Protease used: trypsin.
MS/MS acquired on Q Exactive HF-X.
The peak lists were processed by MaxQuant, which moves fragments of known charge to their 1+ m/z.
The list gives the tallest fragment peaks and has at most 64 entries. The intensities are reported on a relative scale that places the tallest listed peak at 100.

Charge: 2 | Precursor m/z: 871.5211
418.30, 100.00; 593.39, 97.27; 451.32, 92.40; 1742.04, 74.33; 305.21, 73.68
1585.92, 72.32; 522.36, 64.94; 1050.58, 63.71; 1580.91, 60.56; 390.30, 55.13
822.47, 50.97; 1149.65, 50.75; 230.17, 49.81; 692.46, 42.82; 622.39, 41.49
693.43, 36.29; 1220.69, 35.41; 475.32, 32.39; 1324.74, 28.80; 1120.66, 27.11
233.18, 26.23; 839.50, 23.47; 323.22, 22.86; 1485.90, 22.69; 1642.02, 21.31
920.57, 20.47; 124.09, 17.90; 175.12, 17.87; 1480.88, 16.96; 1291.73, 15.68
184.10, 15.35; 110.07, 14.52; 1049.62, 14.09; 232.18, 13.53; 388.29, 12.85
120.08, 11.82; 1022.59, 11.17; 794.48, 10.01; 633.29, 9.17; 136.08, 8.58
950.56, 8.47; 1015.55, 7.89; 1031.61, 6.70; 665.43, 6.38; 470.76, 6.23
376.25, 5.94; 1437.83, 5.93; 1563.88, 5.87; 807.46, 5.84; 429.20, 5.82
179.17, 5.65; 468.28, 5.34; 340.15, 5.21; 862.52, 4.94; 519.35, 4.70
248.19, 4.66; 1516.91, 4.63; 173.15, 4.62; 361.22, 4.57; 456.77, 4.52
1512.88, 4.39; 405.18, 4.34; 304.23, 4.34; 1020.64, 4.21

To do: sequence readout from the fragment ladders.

Neutral precursor mass: 1741.028 Da, from m/z 871.5211 at charge 2+.

With water plus a proton (19.018) as the starting point, the y ladder from the C-terminus reads:
y1 451.32: +432.30 = K(+304.21)
y2 522.36: +71.04 = A
y3 593.39: +71.03 = A
y4 692.46: +99.07 = V
y? 920.57: +228.11 = a gap that may be D + L/I, or E + V, or M + P (this step gives no order)
y? 1049.62: +129.05 = E
y? 1120.66: +71.04 = A
y? 1324.74: +204.08 = a gap that may be F + G (this step gives no order)
From the final y ion to the full peptide (MH+): 417.29 = L/I with the terminal +304.21

The b series goes from the N-terminus, and its starting value is a proton (1.007):
b1 418.30: +417.29 = L/I with the terminal +304.21
b2 475.32: +57.02 = G
b3 622.39: +147.07 = F
b4 693.43: +71.04 = A
b5 822.47: +129.04 = E
b? 1050.58: +228.11 = a gap that may be D + L/I, or E + V, or M + P (this step gives no order)
b? 1149.65: +99.07 = V
b? 1220.69: +71.04 = A
b? 1291.73: +71.04 = A
Delta (MH+ - H2O - last b): 432.29 = K(+304.21)

Together the steps give (tmtpro)-LGFAE{228.11}VAAK(tmtpro), with each open stretch written as its mass. Mass does not tell L from I, so L stands for either.

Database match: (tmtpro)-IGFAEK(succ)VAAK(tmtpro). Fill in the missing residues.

K(succ) weighs 228.111, for the gap of 228.11.
Whole peptide: calculated 1741.027 Da, measured 1741.028.

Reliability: very likely
Explained peaks:
y1 451.32
y2 522.36
y3 593.39
y4 692.46
y5 920.57
y6 1049.62
y7 1120.66
y9 1324.74
b1 418.30
b2 475.32
b3 622.39
b4 693.43
b5 822.47
b6 1050.58
b7 1149.65
b8 1220.69
b9 1291.73
y6-H2O 1031.61
a1 390.30
a4 665.43
a5 794.48
a6 1022.59
precursor-H2O++ 862.52
precursor 1742.04
GFAE internal 405.18
AEK(succ) internal 429.20
imm. F 120.08
whole tag 305.21